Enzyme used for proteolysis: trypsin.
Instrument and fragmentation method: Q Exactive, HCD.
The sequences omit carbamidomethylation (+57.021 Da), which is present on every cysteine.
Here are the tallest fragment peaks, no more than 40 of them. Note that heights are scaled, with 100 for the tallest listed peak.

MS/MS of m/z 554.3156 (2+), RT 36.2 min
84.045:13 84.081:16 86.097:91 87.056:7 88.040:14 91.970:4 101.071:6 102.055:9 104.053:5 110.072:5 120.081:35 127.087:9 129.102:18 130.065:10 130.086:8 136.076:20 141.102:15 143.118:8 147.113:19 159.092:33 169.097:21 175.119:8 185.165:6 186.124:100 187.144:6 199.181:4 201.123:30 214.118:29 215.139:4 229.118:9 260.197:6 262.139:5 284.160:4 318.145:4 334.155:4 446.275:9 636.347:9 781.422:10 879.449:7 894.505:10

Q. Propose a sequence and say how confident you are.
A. {"NVISTFWLK": "99%"}

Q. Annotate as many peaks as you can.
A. 84.081 = imm K-NH3; 86.097 = imm L/I; 87.056 = a1; 120.081 = imm F; 129.102 = y1-H2O; 130.086 = y1-NH3; 147.113 = y1; 159.092 = imm W; 186.124 = a2; 201.123 = internal IS; 214.118 = b2; 260.197 = y2; 334.155 = internal FW; 446.275 = y3; 781.422 = y6; 894.505 = y7

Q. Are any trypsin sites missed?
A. Count: 0.